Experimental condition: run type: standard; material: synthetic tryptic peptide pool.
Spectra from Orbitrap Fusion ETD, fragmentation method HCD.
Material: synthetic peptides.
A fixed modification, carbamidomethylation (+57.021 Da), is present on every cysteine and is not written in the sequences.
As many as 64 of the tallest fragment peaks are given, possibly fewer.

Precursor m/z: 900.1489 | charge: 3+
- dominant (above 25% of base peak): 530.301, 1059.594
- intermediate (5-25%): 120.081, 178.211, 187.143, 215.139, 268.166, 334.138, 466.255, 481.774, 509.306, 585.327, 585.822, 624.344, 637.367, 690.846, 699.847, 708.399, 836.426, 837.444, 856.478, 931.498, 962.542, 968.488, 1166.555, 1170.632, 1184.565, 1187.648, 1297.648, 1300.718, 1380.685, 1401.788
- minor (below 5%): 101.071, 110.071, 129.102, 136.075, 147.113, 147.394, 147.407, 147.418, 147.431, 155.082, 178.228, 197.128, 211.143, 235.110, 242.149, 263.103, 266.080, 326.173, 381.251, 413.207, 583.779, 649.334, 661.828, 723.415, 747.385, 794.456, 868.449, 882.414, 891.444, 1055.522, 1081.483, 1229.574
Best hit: PGLLQQAEMSEITLQPPAAVSFSRK
Probability: 0.99
Molecular formula: C119H196N32O37S
Explained intensity: 78%
Bond coverage: 19 of 24
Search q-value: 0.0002
Stretches of unproven order: P1-G2, P17-A18, S21-R24
Peak annotations: 147.113 [y1]; 624.344 [y5]; 723.415 [y6]; 794.456 [y7]; 962.542 [y9]; 481.774 [y9(2+)]; 1059.594 [y10]; 530.301 [y10(2+)]; 1187.648 [y11]; 1300.718 [y12]; 1401.788 [y13]; 931.498 [y17(2+)]; 155.082 [b2]; 268.166 [b3]; 381.251 [b4]; 509.306 [b5]; 637.367 [b6]; 708.399 [b7]; 837.444 [b8]; 968.488 [b9]; 1055.522 [b10]; 1184.565 [b11]; 1297.648 [b12]; 129.102 [y1-H2O]; 1170.632 [y11-NH3]; 585.327 [y11-H2O(2+)]; 585.822 [y11-NH3(2+)]; 1166.555 [b11-H2O]; 1380.685 [b13-H2O]; 187.143 [internal-IT-CO]; 197.128 [internal-IT-H2O]; 215.139 [internal-IT]; 235.110 [internal-SF]; 242.149 [internal-LQ]; 101.071 [imm Q]; 120.081 [imm F]